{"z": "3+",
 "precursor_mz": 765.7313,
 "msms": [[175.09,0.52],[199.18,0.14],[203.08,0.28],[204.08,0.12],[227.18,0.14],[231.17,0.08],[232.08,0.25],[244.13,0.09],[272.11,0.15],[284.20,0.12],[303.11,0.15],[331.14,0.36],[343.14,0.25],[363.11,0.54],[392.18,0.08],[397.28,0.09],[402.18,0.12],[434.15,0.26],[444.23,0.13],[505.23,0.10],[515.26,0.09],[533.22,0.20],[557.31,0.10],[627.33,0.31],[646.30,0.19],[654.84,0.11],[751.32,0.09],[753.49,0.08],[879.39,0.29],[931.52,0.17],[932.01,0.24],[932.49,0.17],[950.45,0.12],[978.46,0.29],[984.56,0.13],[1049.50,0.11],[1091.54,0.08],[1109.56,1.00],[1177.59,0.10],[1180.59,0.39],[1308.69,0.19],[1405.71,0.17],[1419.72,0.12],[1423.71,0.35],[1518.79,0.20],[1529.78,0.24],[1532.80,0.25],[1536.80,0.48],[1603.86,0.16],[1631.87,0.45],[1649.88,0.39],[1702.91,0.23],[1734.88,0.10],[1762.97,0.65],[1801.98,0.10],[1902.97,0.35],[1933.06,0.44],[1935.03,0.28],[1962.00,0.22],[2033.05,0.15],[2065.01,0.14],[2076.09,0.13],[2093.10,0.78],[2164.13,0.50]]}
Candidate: MAC[+57.0215]AVLLLDKAPTFHHMQVL (near certain, 99%)
Formula: C103H167N27O26S3
Monoisotopic mass: 2294.1738 Da
Mass error: -0.7 ppm
Share of listed intensity explained: 71%
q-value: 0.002
Cleavage: one end was not made by the enzyme
Residues whose order the peaks leave open: P12-H15, H16-Q18, V19-L20
Identified fragments: 175.09: a2, 199.18: int(LL-28), 203.08: b2, 204.08: int(AC[+57.0215]-28), 227.18: int(LL), 231.17: y2, 232.08: int(AC[+57.0215]), 244.13: int(DK), 284.20: int(AVL), 303.11: int(AC[+57.0215]A), 331.14: int(C[+57.0215]AV), 363.11: b3, 397.28: int(AVLL), 402.18: int(AC[+57.0215]AV), 434.15: b4, 444.23: int(C[+57.0215]AVL), 505.23: a5, 533.22: b5, 627.33: y5, 646.30: b6, 654.84: y11^2, 931.52: y16^2, 1091.54: y9-18, 1109.56: y9, 1180.59: y10, 1308.69: y11, 1405.71: y12-18, 1423.71: y12, 1518.79: y13-18, 1536.80: y13, 1631.87: y14-18, 1649.88: y14, 1762.97: y15, 1933.06: y17, 2065.01: b18, 2076.09: y18-17, 2093.10: y18, 2164.13: y19

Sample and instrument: Sample origin: Nematostella vectensis. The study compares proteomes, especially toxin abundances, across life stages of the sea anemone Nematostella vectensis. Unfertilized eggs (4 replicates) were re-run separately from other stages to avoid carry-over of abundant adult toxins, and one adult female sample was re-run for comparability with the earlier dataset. Digestion was done with trypsin. Note that the instrument was Q Exactive. Multiply charged fragments may be listed at their singly charged m/z, since the data were charge-deconvoluted.